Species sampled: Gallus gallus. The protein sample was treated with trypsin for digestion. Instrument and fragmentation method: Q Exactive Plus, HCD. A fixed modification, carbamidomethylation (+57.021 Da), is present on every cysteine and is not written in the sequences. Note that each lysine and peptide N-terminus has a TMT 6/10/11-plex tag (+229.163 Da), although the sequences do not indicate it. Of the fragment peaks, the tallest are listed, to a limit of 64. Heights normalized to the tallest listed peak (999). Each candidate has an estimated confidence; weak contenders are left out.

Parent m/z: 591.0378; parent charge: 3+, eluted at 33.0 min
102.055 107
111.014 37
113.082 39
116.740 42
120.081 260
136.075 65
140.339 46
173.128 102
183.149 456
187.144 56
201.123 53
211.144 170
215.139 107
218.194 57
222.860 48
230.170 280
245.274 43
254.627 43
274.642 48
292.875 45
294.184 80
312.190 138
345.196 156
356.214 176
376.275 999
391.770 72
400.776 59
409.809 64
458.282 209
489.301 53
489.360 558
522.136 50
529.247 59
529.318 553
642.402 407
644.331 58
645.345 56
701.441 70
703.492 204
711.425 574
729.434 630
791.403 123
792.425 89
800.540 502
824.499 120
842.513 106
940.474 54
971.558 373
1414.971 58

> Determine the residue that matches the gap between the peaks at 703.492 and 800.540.
Delta = 97.048; match: proline (P) (residue mass 97.053).

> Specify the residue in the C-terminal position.
K, that is, lysine.

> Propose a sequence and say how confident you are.
DIAISIEPLTIK [0.99]

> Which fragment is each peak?
| m/z | ion |
|---|---|
| 102.055 | immonium E |
| 173.128 | int. IS-CO |
| 183.149 | int. PL-CO |
| 187.144 | int. LT-CO |
| 201.123 | int. IS |
| 211.144 | int. PL |
| 215.139 | int. LT |
| 230.170 | cleaved tag |
| 312.190 | int. PLT |
| 345.196 | b1 |
| 376.275 | y1 |
| 391.770 | y5-H2O 2+ |
| 400.776 | y5 2+ |
| 458.282 | b2 |
| 489.360 | y2 |
| 529.318 | b3 |
| 642.402 | b4 |
| 701.441 | a5 |
| 703.492 | y4 |
| 711.425 | b5-H2O |
| 729.434 | b5 |
| 800.540 | y5 |
| 824.499 | b6-H2O |
| 842.513 | b6 |
| 971.558 | b7 |

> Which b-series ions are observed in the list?
b1, b2, b3, b4, b5, b6 and b7.

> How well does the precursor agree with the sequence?
m/z (calc) = 591.0376; error = +0.4 ppm.